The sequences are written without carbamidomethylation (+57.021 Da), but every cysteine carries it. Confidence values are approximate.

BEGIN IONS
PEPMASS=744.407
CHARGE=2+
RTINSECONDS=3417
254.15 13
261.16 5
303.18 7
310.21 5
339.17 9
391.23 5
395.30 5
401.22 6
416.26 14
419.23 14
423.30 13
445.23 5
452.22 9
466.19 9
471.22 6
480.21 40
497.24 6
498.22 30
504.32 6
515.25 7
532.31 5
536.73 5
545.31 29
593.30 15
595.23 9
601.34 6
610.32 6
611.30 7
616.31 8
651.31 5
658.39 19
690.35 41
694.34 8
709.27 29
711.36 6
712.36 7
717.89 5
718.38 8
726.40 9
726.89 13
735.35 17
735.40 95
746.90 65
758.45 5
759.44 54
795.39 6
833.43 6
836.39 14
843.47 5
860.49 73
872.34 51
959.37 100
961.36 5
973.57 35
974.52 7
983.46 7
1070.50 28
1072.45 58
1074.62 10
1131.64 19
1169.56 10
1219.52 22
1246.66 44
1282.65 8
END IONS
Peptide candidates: {"QIDGTLTTLEIQR": "confident, 99%"}
PTMs: none
Formula: C63H110N18O23
Monoisotopic mass: 1486.7991 Da
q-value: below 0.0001
Order not shown by the fragments: Q1-I2, Q12-R13
Ions assigned: 303.18: y2; 339.17: b3-H2O; 416.26: y3; 445.23: int(TTLE); 497.24: b5-H2O; 498.22: b5-NH3; 515.25: b5; 545.31: y4; 610.32: b6-H2O; 611.30: b6-NH3; 658.39: y5; 711.36: b7-H2O; 712.36: b7-NH3; 735.40: precursor-H2O++; 759.44: y6; 860.49: y7; 973.57: y8; 1074.62: y9; 1131.64: y10; 1246.66: y11

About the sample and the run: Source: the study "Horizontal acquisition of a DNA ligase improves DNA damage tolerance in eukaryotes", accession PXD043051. Species sampled: Adineta vaga. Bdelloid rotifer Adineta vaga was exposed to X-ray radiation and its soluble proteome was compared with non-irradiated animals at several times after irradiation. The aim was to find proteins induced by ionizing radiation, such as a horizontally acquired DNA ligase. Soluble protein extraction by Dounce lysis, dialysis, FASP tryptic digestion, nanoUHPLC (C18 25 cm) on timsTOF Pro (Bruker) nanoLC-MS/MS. The sample: material: whole animal soluble protein extract. The peptides result from digestion with trypsin. Instrument used: timsTOF Pro.